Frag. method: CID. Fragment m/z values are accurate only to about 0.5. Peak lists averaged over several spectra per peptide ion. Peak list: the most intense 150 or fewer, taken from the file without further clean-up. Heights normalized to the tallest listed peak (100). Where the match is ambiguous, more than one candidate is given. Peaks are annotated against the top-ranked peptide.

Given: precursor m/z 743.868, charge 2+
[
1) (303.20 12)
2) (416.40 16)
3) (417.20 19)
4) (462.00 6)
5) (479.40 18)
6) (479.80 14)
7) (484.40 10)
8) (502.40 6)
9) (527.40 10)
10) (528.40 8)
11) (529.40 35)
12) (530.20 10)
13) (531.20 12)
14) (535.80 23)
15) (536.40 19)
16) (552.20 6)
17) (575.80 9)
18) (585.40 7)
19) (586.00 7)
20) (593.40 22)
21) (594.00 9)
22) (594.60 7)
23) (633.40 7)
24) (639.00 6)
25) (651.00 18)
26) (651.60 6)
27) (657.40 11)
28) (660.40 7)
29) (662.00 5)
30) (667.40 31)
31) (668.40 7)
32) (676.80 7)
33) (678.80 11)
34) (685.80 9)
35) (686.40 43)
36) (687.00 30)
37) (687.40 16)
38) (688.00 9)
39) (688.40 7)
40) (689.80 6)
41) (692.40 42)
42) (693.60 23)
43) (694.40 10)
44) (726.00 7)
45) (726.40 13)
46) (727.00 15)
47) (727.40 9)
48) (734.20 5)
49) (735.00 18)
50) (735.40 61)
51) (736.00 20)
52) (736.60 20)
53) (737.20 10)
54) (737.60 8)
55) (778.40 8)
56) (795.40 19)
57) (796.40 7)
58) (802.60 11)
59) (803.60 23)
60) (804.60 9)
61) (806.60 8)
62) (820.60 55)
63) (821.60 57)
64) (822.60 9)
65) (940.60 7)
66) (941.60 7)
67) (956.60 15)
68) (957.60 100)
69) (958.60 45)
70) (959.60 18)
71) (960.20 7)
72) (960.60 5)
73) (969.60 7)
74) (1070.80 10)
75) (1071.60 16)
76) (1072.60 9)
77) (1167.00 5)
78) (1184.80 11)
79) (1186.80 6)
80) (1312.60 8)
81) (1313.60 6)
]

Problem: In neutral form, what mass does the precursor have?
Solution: With 1.00728 as the proton mass, (m/z − 1.00728) × 2 = 1485.721 Da.

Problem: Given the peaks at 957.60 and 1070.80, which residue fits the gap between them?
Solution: The gap comes to 113.20. The residue that fits is leucine or isoleucine (L/I), residue mass 113.08.

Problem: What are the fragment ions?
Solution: y2 (303.20), y3 (416.40), b4 (417.20), y7++ (479.40), a5 (502.40), y4 (529.40), y10++ (651.00), b6 (667.40), b6 iso1 (668.40), y11++ (686.40), y5 (692.40), y5 iso1 (693.60), precursor-H2O++ (735.00), b7-NH3 (778.40), b7 (795.40), b7 iso1 (796.40), y6-NH3 (803.60), y6-NH3 iso1 (804.60), y6 (820.60), b8-NH3 (941.60), y7 (957.60), y7 iso1 (958.60), y8 (1070.80), b9 (1071.60), b9 iso1 (1072.60), b10 (1184.80), b11 (1312.60), b11 iso1 (1313.60)

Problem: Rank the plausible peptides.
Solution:
- DADDIHQYLLQR (confidence 0.99)

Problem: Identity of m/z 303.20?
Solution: The peak at m/z 303.20 is assigned to y2, which represents the last 2 residues (QR), charge 1+.

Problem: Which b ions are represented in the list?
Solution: b4, b6, b7, b9, b10 and b11.

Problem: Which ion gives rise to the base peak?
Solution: At m/z 957.60: y7, corresponding to the last 7 residues (HQYLLQR), charge 1+.

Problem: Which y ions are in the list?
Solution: y2, y3, y4, y5, y6, y7, y8, y10 and y11.